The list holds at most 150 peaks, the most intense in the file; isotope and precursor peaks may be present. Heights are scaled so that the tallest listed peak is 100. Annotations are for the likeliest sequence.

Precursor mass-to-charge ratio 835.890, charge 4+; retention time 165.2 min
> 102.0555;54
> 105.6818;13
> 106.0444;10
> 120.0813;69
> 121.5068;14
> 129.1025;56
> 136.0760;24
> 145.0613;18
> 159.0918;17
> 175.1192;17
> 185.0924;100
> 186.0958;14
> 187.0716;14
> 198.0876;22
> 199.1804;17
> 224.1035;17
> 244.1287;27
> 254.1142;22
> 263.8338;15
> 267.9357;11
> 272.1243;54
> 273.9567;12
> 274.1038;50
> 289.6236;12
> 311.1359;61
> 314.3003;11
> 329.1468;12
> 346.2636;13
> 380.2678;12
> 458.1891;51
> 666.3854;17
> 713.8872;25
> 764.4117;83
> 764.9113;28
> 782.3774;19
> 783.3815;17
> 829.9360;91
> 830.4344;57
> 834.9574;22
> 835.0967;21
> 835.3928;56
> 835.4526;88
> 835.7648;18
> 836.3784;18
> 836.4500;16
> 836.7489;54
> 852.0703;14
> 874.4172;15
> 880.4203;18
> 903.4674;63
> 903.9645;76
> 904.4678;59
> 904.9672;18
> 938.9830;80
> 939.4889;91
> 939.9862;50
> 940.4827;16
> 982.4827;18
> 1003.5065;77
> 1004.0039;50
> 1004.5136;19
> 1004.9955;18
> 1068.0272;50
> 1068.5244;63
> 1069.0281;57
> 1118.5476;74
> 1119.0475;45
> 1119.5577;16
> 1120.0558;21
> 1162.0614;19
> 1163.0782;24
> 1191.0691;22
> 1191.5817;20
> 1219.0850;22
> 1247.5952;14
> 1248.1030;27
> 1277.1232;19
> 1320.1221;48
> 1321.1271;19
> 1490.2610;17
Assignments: 175.1192: y1+, 713.8872: y11++, 764.4117: y12++, 829.9360: y13++, 903.4674: y14++, 938.9830: y15++, 1003.5065: y16++, 1068.0272: y17++, 1118.5476: y18++, 1162.0614: y19++, 1219.0850: y21++, 1247.5952: y22++, 185.0924: b2+, 272.1243: b3+, 329.1468: b4+, 458.1891: b5+, 254.1142: b3-H2O+, 311.1359: b4-H2O+, 244.1287: a3+, 145.0613: int(SG), 187.0716: int(GE), 274.1038: int(SGE), 102.0555: imm. E, 120.0813: imm. F, 136.0760: imm. Y, 186.0958: b2+ isotope, 764.9113: y12++ isotope, 830.4344: y13++ isotope, 903.9645: y14++ isotope, 904.4678: y14++ 2nd isotope, 904.9672: y14++ 3rd isotope, 939.4889: y15++ isotope, 939.9862: y15++ 2nd isotope, 940.4827: y15++ 3rd isotope, 1004.0039: y16++ isotope, 1004.5136: y16++ 2nd isotope, 1068.5244: y17++ isotope, 1069.0281: y17++ 2nd isotope, 1119.0475: y18++ isotope, 1119.5577: y18++ 2nd isotope, 1120.0558: y18++ 3rd isotope, 1248.1030: y22++ isotope
Proposed peptide: (ac)-AASGESGTSGGGGSTEEAFMTFYSEVKQIEKR
Posterior probability: 0.99
Also possible: nothing close
Formula: C141H218N38O54S | Theoretical neutral mass: 3339.5201 Da | Explained intensity: 69% | Cleavages seen: 16 of 31 | Protein: DnaJ homolog subfamily C member 8 (DNAJC8, O75937) | Residues whose order the peaks leave open: A1-A2, S6-G10, F22-K31

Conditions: The sample was taken from Homo sapiens. Sample details: strain: K562; material: cytoplasmic fraction; extract: total protein; method: nanoLC-MS/MS Q Exactive Plus, data-dependent. Enzymatic digestion was performed using trypsin. Ion dissociation was performed by HCD.